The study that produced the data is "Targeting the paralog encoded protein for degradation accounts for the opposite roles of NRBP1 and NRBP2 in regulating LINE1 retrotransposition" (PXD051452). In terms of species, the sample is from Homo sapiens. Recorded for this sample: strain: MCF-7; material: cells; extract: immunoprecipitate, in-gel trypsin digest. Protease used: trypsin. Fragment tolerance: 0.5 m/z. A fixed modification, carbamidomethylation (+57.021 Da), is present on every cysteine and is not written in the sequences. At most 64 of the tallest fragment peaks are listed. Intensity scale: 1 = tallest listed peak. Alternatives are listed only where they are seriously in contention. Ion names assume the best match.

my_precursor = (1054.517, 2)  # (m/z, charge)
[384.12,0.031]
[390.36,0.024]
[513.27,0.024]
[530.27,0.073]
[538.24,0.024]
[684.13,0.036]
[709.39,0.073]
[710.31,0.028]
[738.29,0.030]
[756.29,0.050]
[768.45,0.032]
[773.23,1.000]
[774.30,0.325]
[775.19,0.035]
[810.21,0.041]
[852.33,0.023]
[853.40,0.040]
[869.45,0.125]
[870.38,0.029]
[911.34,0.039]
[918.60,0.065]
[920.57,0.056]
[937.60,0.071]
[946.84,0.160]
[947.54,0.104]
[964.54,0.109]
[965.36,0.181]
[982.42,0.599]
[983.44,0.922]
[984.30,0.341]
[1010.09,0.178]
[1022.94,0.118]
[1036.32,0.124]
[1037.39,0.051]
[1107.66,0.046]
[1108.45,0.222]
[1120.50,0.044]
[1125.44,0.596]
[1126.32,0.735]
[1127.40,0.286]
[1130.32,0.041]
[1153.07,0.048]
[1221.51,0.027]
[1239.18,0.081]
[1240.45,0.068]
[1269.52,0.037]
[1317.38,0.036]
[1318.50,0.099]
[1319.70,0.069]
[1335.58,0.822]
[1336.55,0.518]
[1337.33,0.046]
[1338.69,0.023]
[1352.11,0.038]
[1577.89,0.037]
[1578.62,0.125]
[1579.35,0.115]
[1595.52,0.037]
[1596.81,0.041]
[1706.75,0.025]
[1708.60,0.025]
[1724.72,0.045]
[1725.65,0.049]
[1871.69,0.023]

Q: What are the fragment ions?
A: 773.23 = y6, 983.44 = y8, 1126.32 = y9, 1239.18 = y10, 1578.62 = y13, 918.60 = y15(2+), 946.84 = y16(2+), 530.27 = b5, 756.29 = b7, 869.45 = b8, 982.42 = b9, 1125.44 = b10, 1335.58 = b12, 1724.72 = b15, 1871.69 = b16, 1010.09 = b17(2+), 1221.51 = y10-18, 738.29 = b7-18, 852.33 = b8-17, 964.54 = b9-18, 1107.66 = b10-18, 1318.50 = b12-17, 1577.89 = b14-18, 1706.75 = b15-18, 965.36 = b9-17 or y8-18, 1108.45 = b10-17 or y9-18, 774.30 = y6 isotope, 870.38 = b8 isotope, 984.30 = y8 isotope, 1127.40 = y9 isotope, 1336.55 = b12 isotope, 1725.65 = b15 isotope

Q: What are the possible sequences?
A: TNGKEPELLE(+14.02)PIPYEFM(+15.99)A (prob. 90%)

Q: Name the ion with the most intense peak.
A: That peak, m/z 773.23, is y6: the last 6 residues (PYEFMA), charge 1+.

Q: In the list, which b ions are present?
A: b5, b7, b8, b9, b10, b12, b15, b16 and b17.

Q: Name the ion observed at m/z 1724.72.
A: m/z 1724.72 is due to b15, that is, the first 15 residues (TNGKEPELLEPIPYE), charge 1+.